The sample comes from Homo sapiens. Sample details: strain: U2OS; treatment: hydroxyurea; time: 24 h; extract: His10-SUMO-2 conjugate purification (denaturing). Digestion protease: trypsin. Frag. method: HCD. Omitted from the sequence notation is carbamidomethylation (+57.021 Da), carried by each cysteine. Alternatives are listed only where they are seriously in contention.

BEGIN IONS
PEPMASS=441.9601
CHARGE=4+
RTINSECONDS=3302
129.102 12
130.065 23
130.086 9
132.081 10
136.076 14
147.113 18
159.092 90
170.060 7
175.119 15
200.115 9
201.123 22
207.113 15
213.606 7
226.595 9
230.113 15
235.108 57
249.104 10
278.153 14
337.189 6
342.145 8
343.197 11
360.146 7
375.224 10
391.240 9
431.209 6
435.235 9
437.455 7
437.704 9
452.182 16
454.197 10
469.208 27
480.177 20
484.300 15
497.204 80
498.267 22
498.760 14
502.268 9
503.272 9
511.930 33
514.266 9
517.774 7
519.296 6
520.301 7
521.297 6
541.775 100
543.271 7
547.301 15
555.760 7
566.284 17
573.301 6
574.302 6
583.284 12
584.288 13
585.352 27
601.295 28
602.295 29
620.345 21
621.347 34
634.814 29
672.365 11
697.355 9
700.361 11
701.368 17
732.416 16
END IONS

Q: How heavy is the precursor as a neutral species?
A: With 1.00728 as the proton mass, (m/z − 1.00728) × 4 = 1763.811 Da.

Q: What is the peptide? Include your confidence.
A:
1) [+43.0058]-RCHWSDMFTGRLR (0.99)

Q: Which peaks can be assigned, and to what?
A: 175.119 is y1; 375.224 is y6^2+; 541.775 is y9^2+; 634.814 is y10^2+; 200.115 is b1; 360.146 is b2; 497.204 is b3; 249.104 is b3^2+; 342.145 is b4^2+; 484.300 is y4-17; 585.352 is y5-17; 732.416 is y6-17; 480.177 is b3-17; 469.208 is a3; 437.455 is precursor-18^4+; 437.704 is precursor-17^4+; 159.092 is immonium W

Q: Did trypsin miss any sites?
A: 2 (after R1 and R11).

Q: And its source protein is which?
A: Ran GTPase-activating protein 1 (RANGAP1, P46060), residues 81 to 93.